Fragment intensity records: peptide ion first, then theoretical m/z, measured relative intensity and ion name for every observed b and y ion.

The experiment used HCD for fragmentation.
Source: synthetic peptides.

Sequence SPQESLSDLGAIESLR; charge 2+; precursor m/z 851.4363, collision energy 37
175.12 44 y1
185.09 31 b2
288.20 10 y2
313.15 26 b3
375.24 45 y3
442.19 39 b4
504.28 22 y4
529.23 11 b5
617.36 17 y5
688.40 12 y6
745.42 63 y7
844.37 2 b8
858.50 100 y8
973.53 34 y9
1060.56 83 y10
1173.65 34 y11
1260.68 61 y12
1389.72 35 y13
1517.78 11 y14

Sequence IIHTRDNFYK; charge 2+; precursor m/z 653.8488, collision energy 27
147.11 55 y1
310.18 31 y2
364.23 14 b3
425.73 11 b7^2+
499.26 38 b8^2+
540.76 100 y8^2+
571.29 24 y4
580.80 31 b9^2+
597.31 26 y9^2+
736.41 14 b6
943.46 23 y7
997.52 30 b8
1080.52 36 y8
1160.58 36 b9

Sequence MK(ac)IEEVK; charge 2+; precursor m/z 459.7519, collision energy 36
147.11 100 y1
246.18 84 y2
302.15 94 b2
375.22 48 y3
394.23 3 y6^2+
415.24 19 b3
504.27 51 y4
544.28 12 b4
617.35 89 y5
787.46 50 y6

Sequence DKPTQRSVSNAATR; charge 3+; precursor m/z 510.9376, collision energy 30
244.13 6 b2
545.29 1 y10^2+
595.82 4 y11^2+
619.32 2 y6
644.34 100 y12^2+

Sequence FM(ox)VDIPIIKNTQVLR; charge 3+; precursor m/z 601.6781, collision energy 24
175.12 1 y1
295.11 26 b2
394.18 6 b3
429.76 4 y7^2+
486.30 2 y8^2+
509.21 5 b4
515.33 2 y4
591.37 31 y10^2+
616.38 2 y5
622.29 5 b5
647.91 18 y11^2+
705.43 31 y12^2+
730.42 7 y6
754.96 100 y13^2+
828.48 9 y14^2+
832.43 2 b7
858.52 4 y7
945.51 2 b8
971.60 2 y8